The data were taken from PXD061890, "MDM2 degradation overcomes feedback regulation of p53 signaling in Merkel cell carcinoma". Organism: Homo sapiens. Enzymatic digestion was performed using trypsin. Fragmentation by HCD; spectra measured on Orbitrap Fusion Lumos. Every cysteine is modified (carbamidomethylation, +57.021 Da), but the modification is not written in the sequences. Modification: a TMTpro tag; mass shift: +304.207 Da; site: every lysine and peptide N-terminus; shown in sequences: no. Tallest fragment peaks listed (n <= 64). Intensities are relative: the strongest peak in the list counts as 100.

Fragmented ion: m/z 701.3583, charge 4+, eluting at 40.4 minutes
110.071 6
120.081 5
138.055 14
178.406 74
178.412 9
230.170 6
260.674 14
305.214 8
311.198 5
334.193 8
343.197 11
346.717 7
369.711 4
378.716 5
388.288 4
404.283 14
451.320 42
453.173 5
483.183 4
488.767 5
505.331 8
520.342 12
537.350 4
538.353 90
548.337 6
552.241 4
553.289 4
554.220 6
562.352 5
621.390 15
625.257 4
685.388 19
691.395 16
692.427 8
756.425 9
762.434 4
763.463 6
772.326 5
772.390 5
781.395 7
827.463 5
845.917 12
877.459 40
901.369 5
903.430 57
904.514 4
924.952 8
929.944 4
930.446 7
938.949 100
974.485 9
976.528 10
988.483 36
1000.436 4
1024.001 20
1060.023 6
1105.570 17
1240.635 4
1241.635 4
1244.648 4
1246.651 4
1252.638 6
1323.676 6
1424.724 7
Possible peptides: {"VTGEADVEFATHEDAVAAM(+15.99)SK": "99%"}
Elemental formula: C108[13C]14H194N26[15N]4O42S
Theoretical neutral mass: 2801.4039 Da
Precursor error: +0.1 ppm
Share of listed intensity explained: 77%
Bonds covered: 20 of 20
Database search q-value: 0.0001
Order taken from the database: none
Labelled peaks:
110.071 imm(H)
120.081 imm(F)
260.674 y2-H2O(2+)
305.214 whole tag
311.198 y3-CH4SO(2+)
334.193 y3-H2O(2+)
343.197 y3(2+)
346.717 y4-CH4SO(2+)
369.711 y4-H2O(2+)
378.716 y4(2+)
404.283 b1
451.320 y1
453.173 internal-HEDA
483.183 internal-THED
505.331 b2
520.342 y2-H2O
538.353 y2
562.352 b3
621.390 y3-CH4SO
685.388 y3
691.395 b4
692.427 y4-CH4SO
756.425 y4
762.434 b5
763.463 y5-CH4SO
772.390 b12-H2O(2+)
781.395 b12(2+)
827.463 y5
845.917 b13(2+)
877.459 b6
903.430 b14(2+)
929.944 b15-H2O(2+)
930.446 b15-H2O(2+) isotope
938.949 b15(2+)
976.528 b7
988.483 b16(2+)
1024.001 b17(2+)
1105.570 b8
1241.635 y9
1252.638 b9
1323.676 b10
1424.724 b11